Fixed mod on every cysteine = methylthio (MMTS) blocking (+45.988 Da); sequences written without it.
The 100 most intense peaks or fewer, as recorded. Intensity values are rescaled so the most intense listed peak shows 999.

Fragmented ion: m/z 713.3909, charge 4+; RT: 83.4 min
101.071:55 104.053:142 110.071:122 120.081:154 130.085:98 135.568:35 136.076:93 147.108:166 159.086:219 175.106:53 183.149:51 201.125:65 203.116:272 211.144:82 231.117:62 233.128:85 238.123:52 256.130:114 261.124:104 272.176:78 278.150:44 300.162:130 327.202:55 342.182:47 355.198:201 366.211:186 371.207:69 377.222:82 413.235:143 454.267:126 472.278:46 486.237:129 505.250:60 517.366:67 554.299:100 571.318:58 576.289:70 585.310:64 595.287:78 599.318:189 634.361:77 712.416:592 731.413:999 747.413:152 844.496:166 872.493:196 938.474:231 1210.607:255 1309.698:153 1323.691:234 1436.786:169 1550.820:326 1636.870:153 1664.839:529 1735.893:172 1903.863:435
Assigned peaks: 104.053 -> Imm-M, 110.071 -> Imm-H, 130.085 -> y1-NH3, 136.076 -> Imm-Y, 183.149 -> int PL-CO, 201.125 -> int SI, 211.144 -> int PL, 231.117 -> int VM, 233.128 -> a2, 256.130 -> int PSA, 261.124 -> b2, 278.150 -> y2, 355.198 -> int PSAV, 366.211 -> y7 2+, 377.222 -> y3, 454.267 -> int PSAVV, 505.250 -> b4, 576.289 -> b5, 585.310 -> int PSAVVM, 634.361 -> y6, 731.413 -> y7, 844.496 -> y8, 938.474 -> b19-H2O 2+, 1210.607 -> b12, 1323.691 -> b13, 1436.786 -> b14, 1550.820 -> b15, 1735.893 -> b17
Suggested sequence: YPLMAGAAANIHIINNAASILPSAVVMK, secure
Modifications: none | Elemental formula: C128H212N34O35S2 | Calculated monoisotopic mass: 2849.5296 Da | Error: +1.7 ppm

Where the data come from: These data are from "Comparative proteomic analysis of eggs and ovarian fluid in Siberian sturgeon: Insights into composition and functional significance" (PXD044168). Sample: Acipenser baerii. Digestion of the proteins employed trypsin. Measured on Orbitrap Exploris 480.